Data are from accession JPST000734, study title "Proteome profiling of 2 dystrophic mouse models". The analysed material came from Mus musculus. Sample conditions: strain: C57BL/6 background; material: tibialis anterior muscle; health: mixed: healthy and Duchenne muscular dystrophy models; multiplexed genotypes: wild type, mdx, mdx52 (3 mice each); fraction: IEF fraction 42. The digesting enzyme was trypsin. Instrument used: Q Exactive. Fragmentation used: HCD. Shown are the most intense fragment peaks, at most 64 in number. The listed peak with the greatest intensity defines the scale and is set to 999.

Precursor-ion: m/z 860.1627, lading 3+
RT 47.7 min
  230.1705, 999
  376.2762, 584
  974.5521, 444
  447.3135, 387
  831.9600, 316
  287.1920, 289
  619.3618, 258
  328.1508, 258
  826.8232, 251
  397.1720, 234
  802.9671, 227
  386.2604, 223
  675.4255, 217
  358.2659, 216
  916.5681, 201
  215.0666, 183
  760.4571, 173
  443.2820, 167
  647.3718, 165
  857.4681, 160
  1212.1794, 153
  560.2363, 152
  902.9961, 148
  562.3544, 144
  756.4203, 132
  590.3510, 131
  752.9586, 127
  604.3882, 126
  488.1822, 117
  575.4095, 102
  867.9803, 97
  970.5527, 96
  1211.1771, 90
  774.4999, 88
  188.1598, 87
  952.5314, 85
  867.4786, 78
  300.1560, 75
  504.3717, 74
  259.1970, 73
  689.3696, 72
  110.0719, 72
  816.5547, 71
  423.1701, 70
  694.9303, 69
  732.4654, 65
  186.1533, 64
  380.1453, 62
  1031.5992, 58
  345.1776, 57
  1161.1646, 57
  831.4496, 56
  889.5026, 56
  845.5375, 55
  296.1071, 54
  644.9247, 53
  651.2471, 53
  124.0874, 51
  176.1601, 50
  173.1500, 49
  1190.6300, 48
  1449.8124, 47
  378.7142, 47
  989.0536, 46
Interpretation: [+229.1629]-GVGFGLVDSEK[+229.1629]DAAVAK[+100.0160]K[+229.1629]
How sure: highly likely, 90%
Elemental formula: C107[13C]12H195N24[15N]3O35 | Calculated monoisotopic mass: 2577.4623 Da | Precursor mass error: +1.6 ppm | Bond coverage: 15 of 17 | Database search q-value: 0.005 | Protein: Calsequestrin-1 (Casq1, O09165) | Residues: 103-120 | Protein's organism: Mus musculus | Precursor neutral mass: 2577.466 Da | Order not shown by the fragments: V7-D8, S9-E10
Fragment assignments:
  230.1705, 999 intact tag
  376.2762, 584 y1
  974.5521, 444 b8
  447.3135, 387 unknown
  831.9600, 316 b12++
  287.1920, 289 b1
  619.3618, 258 unknown
  328.1508, 258 unknown
  826.8232, 251 unknown
  397.1720, 234 unknown
  802.9671, 227 y10++
  386.2604, 223 b2
  675.4255, 217 y3
  358.2659, 216 a2
  916.5681, 201 y6
  215.0666, 183 unknown
  760.4571, 173 b6
  443.2820, 167 b3
  647.3718, 165 b5
  857.4681, 160 unknown
  1212.1794, 153 unknown
  560.2363, 152 unknown
  902.9961, 148 b14++
  562.3544, 144 a4
  756.4203, 132 unknown
  590.3510, 131 b4
  752.9586, 127 unknown
  604.3882, 126 y2
  488.1822, 117 unknown
  575.4095, 102 unknown
  867.9803, 97 b13++ M+1
  970.5527, 96 unknown
  1211.1771, 90 unknown
  774.4999, 88 y4
  188.1598, 87 unknown
  952.5314, 85 b15++
  867.4786, 78 b13++
  300.1560, 75 internal AK[+100.0160]
  504.3717, 74 unknown
  259.1970, 73 a1
  689.3696, 72 internal DSEK[+229.1629]
  110.0719, 72 unknown
  816.5547, 71 unknown
  423.1701, 70 unknown
  694.9303, 69 y8++
  732.4654, 65 a6
  186.1533, 64 unknown
  380.1453, 62 unknown
  1031.5992, 58 y7
  345.1776, 57 unknown
  1161.1646, 57 unknown
  831.4496, 56 unknown
  889.5026, 56 unknown
  845.5375, 55 y5
  296.1071, 54 unknown
  644.9247, 53 unknown
  651.2471, 53 unknown
  124.0874, 51 unknown
  176.1601, 50 unknown
  173.1500, 49 unknown
  1190.6300, 48 b10
  1449.8124, 47 unknown
  378.7142, 47 unknown
  989.0536, 46 unknown